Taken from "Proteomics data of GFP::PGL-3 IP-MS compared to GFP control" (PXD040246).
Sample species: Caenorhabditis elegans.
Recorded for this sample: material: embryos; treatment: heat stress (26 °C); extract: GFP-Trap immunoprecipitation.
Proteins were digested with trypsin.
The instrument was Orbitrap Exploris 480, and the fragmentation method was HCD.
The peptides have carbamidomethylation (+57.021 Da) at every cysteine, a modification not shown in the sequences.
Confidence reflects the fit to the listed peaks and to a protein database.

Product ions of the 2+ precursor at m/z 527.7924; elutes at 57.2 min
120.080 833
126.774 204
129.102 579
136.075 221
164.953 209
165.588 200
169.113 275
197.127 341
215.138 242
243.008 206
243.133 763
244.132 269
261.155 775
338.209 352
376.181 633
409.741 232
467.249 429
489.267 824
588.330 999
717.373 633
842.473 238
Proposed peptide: [-17.0265]-QLLEVLDNK - 99%
Modifications: cyclisation to pyroglutamate on the N-terminus
Monoisotopic mass: 1053.5706 Da
Mass error: -0.4 ppm
Cleavages seen: 5 of 8
Observed mass: 1053.570 Da
Order taken from the database: Q1-L3, N8-K9
Ions assigned: {"129.102": "y1-H2O", "197.127": "a2", "215.138": "int. LE-CO", "243.133": "int. LE", "244.132": "y2-NH3", "261.155": "y2", "338.209": "b3", "376.181": "y3", "467.249": "b4", "489.267": "y4", "588.330": "y5", "717.373": "y6"}